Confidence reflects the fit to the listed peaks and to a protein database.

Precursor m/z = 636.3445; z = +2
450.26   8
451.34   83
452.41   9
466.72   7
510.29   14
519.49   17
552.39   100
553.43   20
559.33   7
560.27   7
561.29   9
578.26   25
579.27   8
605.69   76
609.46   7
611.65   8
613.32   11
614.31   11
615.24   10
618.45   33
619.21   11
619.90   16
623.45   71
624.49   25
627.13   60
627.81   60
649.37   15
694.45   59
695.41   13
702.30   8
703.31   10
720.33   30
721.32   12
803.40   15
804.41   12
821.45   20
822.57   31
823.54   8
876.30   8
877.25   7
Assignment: FSSQQAATK[+304.2071] [99%]
Molecular formula: C49[13C]7H91N13[15N]2O18; Calculated monoisotopic mass: 1270.6842 Da; Intensity explained: 69%; Bond coverage: 6 of 8; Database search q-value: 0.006; From protein: PC4 and SFRS1-interacting protein (PSIP1, O75475); Location: 92-100; Precursor neutral mass: 1270.674 Da; Residues the ladder does not order: F1-S2, S3-Q4
Peak labels: b4 450.26; y1 451.34; y1 iso1 452.41; y7^2+ 519.49; y2 552.39; y2 iso1 553.43; b5-18 560.27; b5-17 561.29; b5 578.26; b5 iso1 579.27; y3 623.45; y3 iso1 624.49; parent-18^2+ 627.13; b6 649.37; y4 694.45; y4 iso1 695.41; b7-18 702.30; b7-17 703.31; b7 720.33; b7 iso1 721.32; b8-18 803.40; b8 821.45; y5 822.57; y5 iso1 823.54

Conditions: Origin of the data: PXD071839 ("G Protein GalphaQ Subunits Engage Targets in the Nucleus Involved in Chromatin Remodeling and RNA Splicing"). Sample: Homo sapiens. Experimental condition: strain: HEK293A; material: cells; extract: streptavidin pulldown of biotinylated proteins; multiplexed conditions: Galphaq(Q209L)-TurboID, Galphaq(wild type)-TurboID, TurboID-CaaX control. The digest was prepared with trypsin. Peptides were fragmented with CID and the spectra were recorded on Orbitrap Fusion. MS2 resolution: low (0.5 m/z tolerance).